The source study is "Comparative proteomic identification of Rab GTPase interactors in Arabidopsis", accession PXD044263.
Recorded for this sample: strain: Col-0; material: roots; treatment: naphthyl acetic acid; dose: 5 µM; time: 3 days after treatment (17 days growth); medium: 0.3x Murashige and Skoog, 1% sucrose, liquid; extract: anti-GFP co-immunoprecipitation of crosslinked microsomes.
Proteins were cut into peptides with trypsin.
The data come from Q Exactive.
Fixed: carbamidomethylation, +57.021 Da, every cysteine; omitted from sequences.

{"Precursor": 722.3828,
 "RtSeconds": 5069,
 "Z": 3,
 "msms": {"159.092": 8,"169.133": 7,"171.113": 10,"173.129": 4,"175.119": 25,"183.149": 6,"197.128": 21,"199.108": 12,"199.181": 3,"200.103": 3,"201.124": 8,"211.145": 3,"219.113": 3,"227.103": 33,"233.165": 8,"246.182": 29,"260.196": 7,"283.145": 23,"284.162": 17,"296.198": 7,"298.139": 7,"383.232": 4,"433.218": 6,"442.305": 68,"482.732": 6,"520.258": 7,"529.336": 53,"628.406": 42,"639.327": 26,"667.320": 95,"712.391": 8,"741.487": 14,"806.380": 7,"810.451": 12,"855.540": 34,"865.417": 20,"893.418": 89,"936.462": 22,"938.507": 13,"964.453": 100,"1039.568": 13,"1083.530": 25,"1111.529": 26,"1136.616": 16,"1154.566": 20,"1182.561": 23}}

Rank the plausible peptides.
RFESFPEAFAQNLVSPVVK
Estimated confidence: 99%

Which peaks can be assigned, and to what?
169.133 (int. PV-CO); 173.129 (y3^2); 197.128 (int. PV); 199.108 (int. PE-CO); 200.103 (int. AQ); 219.113 (int. AF); 227.103 (int. PE); 246.182 (y2); 284.162 (int. VSP); 296.198 (int. PVV); 298.139 (int. PEA); 383.232 (int. VSPV); 433.218 (b3); 442.305 (y4); 482.732 (b8^2); 520.258 (b4); 529.336 (y5); 628.406 (y6); 639.327 (a5); 667.320 (b5); 741.487 (y7); 855.540 (y8); 865.417 (a7); 893.418 (b7); 936.462 (a8); 964.453 (b8); 1083.530 (a9); 1111.529 (b9); 1154.566 (a10); 1182.561 (b10)

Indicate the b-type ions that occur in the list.
b3, b4, b5, b7, b8, b9 and b10.

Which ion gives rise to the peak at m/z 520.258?
m/z 520.258 represents b4, namely the first 4 residues (RFES), charge 1+.

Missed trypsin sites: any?
Missed cleavage count: 1; located after R1.